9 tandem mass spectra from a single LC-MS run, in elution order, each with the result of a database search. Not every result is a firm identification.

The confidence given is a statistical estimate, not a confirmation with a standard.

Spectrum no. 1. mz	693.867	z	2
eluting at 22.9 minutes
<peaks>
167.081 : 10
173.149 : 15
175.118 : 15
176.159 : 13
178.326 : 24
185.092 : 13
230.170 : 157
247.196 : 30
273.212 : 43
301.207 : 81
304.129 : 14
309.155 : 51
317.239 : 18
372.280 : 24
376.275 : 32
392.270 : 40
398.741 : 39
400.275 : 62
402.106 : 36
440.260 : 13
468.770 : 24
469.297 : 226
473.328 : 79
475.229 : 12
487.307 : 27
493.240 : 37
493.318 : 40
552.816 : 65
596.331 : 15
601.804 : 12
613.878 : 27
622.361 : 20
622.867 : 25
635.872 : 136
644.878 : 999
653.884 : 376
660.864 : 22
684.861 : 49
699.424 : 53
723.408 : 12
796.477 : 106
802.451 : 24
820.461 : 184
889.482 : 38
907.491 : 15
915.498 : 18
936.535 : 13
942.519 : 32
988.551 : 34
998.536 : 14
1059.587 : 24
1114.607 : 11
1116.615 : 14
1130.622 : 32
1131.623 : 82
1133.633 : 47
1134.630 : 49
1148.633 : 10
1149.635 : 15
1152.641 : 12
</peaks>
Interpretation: no reliable match

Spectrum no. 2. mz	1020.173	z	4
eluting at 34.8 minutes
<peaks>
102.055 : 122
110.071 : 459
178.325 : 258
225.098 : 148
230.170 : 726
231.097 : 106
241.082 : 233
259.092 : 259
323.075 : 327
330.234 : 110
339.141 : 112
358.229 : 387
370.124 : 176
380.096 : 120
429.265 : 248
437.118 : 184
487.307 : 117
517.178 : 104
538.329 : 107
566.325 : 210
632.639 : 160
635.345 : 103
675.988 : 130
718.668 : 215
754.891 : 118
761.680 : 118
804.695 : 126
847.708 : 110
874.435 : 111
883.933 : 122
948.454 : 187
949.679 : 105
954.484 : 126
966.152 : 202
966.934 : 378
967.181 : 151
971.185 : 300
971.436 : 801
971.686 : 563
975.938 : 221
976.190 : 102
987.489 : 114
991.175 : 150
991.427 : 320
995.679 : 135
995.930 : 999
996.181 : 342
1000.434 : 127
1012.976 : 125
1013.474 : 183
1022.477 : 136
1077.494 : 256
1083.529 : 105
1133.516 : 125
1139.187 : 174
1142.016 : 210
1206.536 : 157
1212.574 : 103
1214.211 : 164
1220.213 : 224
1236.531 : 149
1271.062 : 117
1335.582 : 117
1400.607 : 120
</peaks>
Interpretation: no confident match

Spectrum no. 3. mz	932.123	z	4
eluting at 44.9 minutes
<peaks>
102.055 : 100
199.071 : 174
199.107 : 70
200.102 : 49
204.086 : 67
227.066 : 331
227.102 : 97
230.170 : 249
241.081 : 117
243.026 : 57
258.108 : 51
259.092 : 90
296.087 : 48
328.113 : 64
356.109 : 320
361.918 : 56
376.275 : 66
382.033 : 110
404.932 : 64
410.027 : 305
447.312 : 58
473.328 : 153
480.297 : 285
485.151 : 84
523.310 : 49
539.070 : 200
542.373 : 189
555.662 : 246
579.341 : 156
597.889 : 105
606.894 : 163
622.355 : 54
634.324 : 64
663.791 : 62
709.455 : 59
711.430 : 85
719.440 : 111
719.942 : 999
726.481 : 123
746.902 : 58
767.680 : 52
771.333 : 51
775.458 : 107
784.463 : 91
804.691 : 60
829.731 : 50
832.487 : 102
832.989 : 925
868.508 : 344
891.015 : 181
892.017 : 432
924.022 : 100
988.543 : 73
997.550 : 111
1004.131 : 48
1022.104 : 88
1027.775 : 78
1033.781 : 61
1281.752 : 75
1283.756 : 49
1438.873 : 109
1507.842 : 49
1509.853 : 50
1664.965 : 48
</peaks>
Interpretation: not identified

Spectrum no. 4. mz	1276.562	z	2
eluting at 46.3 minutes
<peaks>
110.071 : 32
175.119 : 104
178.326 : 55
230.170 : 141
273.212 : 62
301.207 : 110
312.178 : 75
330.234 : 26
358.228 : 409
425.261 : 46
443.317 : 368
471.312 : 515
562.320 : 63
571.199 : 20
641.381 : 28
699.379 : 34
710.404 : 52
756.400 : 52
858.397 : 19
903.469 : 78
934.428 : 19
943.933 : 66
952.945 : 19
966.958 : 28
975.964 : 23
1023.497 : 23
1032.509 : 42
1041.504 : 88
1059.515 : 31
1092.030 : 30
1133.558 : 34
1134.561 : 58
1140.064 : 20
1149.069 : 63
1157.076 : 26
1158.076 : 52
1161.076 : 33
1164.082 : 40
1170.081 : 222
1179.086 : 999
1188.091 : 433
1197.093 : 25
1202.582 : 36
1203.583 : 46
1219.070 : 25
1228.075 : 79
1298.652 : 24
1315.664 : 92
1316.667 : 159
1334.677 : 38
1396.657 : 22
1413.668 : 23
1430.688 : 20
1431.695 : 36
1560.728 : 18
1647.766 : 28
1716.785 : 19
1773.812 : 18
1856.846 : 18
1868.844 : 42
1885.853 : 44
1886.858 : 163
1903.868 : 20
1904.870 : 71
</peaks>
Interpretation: none found

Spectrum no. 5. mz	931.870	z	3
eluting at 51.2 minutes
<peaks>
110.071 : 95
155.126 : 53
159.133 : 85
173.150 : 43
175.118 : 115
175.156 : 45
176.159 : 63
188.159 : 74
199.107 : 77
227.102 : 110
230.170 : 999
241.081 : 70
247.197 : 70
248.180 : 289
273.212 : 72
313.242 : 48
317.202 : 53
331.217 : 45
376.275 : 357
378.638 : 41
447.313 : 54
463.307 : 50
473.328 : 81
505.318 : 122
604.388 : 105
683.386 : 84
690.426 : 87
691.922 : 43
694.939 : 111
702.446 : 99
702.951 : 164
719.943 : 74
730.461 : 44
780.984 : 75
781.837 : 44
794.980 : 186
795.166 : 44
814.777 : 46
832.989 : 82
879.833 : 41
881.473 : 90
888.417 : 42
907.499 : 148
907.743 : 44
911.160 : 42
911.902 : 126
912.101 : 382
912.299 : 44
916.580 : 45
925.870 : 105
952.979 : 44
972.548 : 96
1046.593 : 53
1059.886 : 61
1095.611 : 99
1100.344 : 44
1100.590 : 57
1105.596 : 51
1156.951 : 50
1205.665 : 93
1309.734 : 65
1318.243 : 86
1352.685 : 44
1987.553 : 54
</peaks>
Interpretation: (tmt)-SK(tmt)K(tmt)VEEAEPEEFVVEK(tmt)
How sure: high
Alternatives: none close
Molecular formula: C115[13C]16H213N23[15N]4O38; Matched intensity: 37%; Source protein: Chromobox protein homolog 3 (Cbx3, P23198); Species: Mus musculus
What each peak is: 230.170 (whole tag), 376.275 (y(1)), 794.980 (b(8)^2), 505.318 (y(2)), 694.939 (b(6)^2), 604.388 (y(3)), 925.870 (prec-H2O^3), 1095.611 (b(13)^2), 972.548 (b(11)^2), 1205.665 (y(8)), 317.202 (b(1)), 730.461 (b(7)^2)

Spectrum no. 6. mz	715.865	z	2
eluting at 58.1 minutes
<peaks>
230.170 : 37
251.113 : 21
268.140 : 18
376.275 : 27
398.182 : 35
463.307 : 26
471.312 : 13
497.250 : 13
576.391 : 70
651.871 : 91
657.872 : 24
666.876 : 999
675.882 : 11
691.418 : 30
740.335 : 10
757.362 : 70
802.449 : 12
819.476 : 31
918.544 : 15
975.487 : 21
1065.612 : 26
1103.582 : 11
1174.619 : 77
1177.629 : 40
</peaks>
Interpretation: (ac)-S(ph)RFVQDLSK(tmt)
How sure: very high
Alternatives: none close
Molecular formula: C57[13C]4H101N15[15N]O21P; Matched intensity: 79%; Source protein: UTP--glucose-1-phosphate uridylyltransferase (Ugp2, Q91ZJ5); Species: Mus musculus
What each peak is: 666.876 (prec-H3PO4^2), 576.391 (y(3)), 757.362 (b(6)-H3PO4), 230.170 (whole tag), 819.476 (y(5)), 691.418 (y(4)), 376.275 (y(1)), 463.307 (y(2)), 1065.612 (y(7)), 268.140 (b(2)-H3PO4), 918.544 (y(6)), 802.449 (y(5)-NH3)

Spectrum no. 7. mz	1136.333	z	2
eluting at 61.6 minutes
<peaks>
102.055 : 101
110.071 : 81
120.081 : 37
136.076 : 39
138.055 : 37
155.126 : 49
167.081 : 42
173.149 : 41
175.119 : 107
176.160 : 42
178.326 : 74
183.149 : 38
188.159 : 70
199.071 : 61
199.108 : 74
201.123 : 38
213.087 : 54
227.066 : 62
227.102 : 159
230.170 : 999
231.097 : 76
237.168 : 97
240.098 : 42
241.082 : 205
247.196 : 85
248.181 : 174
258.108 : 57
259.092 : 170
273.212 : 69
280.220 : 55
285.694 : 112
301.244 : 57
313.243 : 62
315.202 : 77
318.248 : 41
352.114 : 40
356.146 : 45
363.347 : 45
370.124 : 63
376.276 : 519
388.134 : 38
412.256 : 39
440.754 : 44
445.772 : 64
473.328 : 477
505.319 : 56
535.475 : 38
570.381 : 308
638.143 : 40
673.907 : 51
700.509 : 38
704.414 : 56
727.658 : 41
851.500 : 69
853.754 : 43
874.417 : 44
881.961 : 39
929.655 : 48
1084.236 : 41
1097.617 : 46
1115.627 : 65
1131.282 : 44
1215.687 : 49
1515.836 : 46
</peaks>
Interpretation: no confident match

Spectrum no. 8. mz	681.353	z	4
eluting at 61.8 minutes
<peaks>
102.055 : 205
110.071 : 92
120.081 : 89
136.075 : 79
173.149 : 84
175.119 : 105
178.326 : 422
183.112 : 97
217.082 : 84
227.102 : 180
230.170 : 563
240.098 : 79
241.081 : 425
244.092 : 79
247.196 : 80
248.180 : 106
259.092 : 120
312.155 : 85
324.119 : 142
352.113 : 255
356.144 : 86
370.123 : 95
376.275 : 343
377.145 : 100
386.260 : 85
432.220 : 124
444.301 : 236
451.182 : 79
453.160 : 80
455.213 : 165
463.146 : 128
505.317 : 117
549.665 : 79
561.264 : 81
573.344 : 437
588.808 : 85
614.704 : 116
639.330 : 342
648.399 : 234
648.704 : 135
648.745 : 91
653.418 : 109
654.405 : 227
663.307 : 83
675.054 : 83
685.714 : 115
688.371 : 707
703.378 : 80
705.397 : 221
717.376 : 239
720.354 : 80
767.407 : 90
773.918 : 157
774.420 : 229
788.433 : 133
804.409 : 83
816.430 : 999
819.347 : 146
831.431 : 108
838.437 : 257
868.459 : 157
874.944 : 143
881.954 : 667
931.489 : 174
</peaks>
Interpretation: no peptide assigned

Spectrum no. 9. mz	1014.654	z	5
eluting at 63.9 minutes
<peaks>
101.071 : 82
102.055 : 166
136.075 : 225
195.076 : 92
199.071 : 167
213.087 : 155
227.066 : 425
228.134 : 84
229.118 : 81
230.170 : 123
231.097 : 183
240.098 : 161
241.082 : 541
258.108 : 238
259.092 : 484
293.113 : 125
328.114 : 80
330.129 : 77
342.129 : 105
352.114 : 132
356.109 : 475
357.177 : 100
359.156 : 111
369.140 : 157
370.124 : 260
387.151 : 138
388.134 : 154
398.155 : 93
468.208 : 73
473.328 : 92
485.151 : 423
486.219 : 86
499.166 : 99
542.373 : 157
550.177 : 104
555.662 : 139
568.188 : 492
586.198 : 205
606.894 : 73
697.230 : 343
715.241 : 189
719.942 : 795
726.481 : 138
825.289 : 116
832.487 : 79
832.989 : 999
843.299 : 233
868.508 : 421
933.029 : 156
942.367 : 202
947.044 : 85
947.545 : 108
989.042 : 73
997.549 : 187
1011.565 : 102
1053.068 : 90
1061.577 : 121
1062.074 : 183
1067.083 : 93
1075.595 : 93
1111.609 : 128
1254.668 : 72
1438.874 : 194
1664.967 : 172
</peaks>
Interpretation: unidentified

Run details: Species: Mus musculus. The study asks how the natural compound Corylin delays aging in mice, using proteome, phosphoproteome and lysine acetylome profiling of quadriceps, kidney and liver from male and female mice. Young, aged, and aged Corylin-treated mice are compared, with samples multiplexed by TMT 10-plex labeling alongside a pooled reference channel. These runs are the phosphoproteome part. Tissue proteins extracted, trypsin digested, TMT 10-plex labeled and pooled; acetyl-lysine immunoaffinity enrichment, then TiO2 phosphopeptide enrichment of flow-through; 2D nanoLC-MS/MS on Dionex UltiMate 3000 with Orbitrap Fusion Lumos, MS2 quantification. The sample: strain: C57BL/6J; material: quadriceps muscle; extract: TiO2 phosphopeptide enrichment (acetyl-lysine flow-through); sex: female; mixed groups: young, aged, aged + Corylin, pooled reference. Enzyme used for proteolysis: trypsin. Measurements were performed with Orbitrap Fusion Lumos as the instrument.